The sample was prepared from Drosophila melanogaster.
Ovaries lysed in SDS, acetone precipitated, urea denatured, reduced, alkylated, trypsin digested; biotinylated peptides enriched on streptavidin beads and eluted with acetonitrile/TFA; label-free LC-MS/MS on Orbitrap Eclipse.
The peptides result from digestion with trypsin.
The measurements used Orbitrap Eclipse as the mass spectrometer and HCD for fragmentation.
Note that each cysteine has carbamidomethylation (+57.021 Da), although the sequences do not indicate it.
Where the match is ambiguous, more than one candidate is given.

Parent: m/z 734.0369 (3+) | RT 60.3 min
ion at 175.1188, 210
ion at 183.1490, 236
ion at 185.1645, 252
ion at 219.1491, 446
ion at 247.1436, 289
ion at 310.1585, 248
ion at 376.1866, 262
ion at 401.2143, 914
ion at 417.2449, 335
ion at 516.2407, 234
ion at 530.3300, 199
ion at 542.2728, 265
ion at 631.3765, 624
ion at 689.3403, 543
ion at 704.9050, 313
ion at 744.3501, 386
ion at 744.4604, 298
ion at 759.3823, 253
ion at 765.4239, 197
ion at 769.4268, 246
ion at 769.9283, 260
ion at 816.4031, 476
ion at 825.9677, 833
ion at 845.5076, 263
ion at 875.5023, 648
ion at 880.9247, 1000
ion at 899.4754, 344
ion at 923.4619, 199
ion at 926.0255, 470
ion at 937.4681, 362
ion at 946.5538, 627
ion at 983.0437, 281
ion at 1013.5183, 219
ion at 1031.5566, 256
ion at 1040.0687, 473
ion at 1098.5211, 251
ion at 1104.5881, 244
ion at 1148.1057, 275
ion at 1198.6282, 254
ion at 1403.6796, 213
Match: VFEVSLADLQK(+226.08)DIDPER
Probability: 0.40
Ions assigned:
ion at 175.1188, 210 <y1>
ion at 183.1490, 236 <none>
ion at 185.1645, 252 <none>
ion at 219.1491, 446 <a2>
ion at 247.1436, 289 <b2>
ion at 310.1585, 248 <none>
ion at 376.1866, 262 <b3>
ion at 401.2143, 914 <y3>
ion at 417.2449, 335 <none>
ion at 516.2407, 234 <y4>
ion at 530.3300, 199 <none>
ion at 542.2728, 265 <none>
ion at 631.3765, 624 <none>
ion at 689.3403, 543 <none>
ion at 704.9050, 313 <none>
ion at 744.3501, 386 <y6>
ion at 744.4604, 298 <none>
ion at 759.3823, 253 <none>
ion at 765.4239, 197 <none>
ion at 769.4268, 246 <none>
ion at 769.9283, 260 <none>
ion at 816.4031, 476 <none>
ion at 825.9677, 833 <none>
ion at 845.5076, 263 <none>
ion at 875.5023, 648 <none>
ion at 880.9247, 1000 <none>
ion at 899.4754, 344 <none>
ion at 923.4619, 199 <none>
ion at 926.0255, 470 <none>
ion at 937.4681, 362 <none>
ion at 946.5538, 627 <none>
ion at 983.0437, 281 <none>
ion at 1013.5183, 219 <none>
ion at 1031.5566, 256 <none>
ion at 1040.0687, 473 <none>
ion at 1098.5211, 251 <y7>
ion at 1104.5881, 244 <none>
ion at 1148.1057, 275 <none>
ion at 1198.6282, 254 <none>
ion at 1403.6796, 213 <none>